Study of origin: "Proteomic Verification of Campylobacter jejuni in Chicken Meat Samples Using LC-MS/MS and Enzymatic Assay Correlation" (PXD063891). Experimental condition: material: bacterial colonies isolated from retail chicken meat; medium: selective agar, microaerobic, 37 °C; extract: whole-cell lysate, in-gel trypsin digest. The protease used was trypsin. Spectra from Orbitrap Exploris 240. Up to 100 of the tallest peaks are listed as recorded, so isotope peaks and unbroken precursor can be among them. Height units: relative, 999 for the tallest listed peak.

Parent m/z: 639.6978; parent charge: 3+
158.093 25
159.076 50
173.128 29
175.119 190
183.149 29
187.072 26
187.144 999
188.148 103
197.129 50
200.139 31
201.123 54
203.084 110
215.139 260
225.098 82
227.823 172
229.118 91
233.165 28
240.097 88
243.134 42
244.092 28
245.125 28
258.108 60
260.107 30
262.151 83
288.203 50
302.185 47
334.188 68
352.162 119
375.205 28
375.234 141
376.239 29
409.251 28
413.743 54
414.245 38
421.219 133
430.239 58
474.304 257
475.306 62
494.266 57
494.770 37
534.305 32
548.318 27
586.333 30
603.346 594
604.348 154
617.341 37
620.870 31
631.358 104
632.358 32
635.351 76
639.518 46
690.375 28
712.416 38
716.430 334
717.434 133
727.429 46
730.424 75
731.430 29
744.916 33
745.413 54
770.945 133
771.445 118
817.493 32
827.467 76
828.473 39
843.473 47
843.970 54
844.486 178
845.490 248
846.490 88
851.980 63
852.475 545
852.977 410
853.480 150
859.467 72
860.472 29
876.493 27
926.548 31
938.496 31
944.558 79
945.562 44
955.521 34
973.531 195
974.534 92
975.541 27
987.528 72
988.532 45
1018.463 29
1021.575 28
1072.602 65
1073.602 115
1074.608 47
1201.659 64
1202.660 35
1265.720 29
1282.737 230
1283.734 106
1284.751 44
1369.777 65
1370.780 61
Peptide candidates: {"TLPVHSPIVEQIEVLSR": "99%"}
Molecular formula: C86H145N23O26; Matched intensity: 68%; Bond coverage: 12 of 16; Neutral mass: 1916.072 Da
Assignments:
  158.093 y1-NH3
  173.128 int LS-CO
  175.119 y1
  187.144 a2
  188.148 a2 isotope
  197.129 b2-H2O
  201.123 int LS
  215.139 b2
  225.098 int HS
  229.118 int VE
  240.097 int EQ-H2O
  243.134 int IE
  245.125 y2-NH3
  258.108 int EQ
  262.151 y2
  334.188 int PVH
  375.234 y3
  376.239 y3 isotope
  413.743 y7-H2O²⁺
  414.245 y7-H2O²⁺ isotope
  421.219 int PVHS
  474.304 y4
  475.306 y4 isotope
  548.318 b5
  603.346 y5
  604.348 y5 isotope
  617.341 b6-H2O
  631.358 int PVHSPI
  632.358 int PVHSPI isotope
  635.351 b6
  716.430 y6
  717.434 y6 isotope
  744.916 y13-H2O²⁺
  745.413 y13-NH3²⁺
  817.493 a8
  843.473 y15-NH3²⁺
  843.970 y15-NH3²⁺ isotope
  844.486 y7
  845.490 b8
  846.490 b8 isotope
  851.980 y15²⁺
  926.548 b9-H2O
  944.558 b9
  945.562 b9 isotope
  955.521 y8-H2O
  973.531 y8
  974.534 y8 isotope
  975.541 y8 2nd isotope
  1072.602 y9
  1073.602 b10
  1074.608 b10 isotope
  1201.659 b11
  1202.660 b11 isotope
  1265.720 y11-NH3
  1282.737 y11
  1283.734 y11 isotope
  1369.777 y12
  1370.780 y12 isotope